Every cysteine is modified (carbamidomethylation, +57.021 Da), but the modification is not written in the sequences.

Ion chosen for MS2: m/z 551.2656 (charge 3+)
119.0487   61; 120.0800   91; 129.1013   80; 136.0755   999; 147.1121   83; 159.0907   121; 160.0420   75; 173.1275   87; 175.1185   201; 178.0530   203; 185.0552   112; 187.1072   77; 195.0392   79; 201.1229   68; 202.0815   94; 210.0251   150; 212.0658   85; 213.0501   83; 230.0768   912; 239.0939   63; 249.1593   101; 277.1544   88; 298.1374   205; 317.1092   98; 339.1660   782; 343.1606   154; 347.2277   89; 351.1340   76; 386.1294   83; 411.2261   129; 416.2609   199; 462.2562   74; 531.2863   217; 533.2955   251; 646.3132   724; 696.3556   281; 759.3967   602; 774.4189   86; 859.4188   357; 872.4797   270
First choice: ISSGGDYIYYADTVK
Conf.: firm
Mods: none | Formula: C75H110N16O26 | Explained intensity: 40% | Bond coverage: 7 of 14 | Taxon: Mus musculus | Residues whose order the peaks leave open: I1-S2, S3-I8, T13-V14
Peak identities: y1-18 = 129.1013; imm(Y) = 136.0755; y1 = 147.1121; a2 = 173.1275; b2 = 201.1229; SGG internal = 202.0815; GGD internal = 230.0768; SGGD internal = 317.1092; y3 = 347.2277; y4 = 462.2562; y5 = 533.2955; y6 = 696.3556; y7 = 859.4188

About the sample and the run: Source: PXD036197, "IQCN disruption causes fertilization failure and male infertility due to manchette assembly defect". The sample was taken from Mus musculus. Experimental condition: strain: C57BL/6J; material: testis; time: 8 weeks of age; extract: calmodulin immunoprecipitation eluate. Cleaved with trypsin. MS/MS acquired on Q Exactive HF. The peak lists were processed by MaxQuant, which moves fragments of known charge to their 1+ m/z.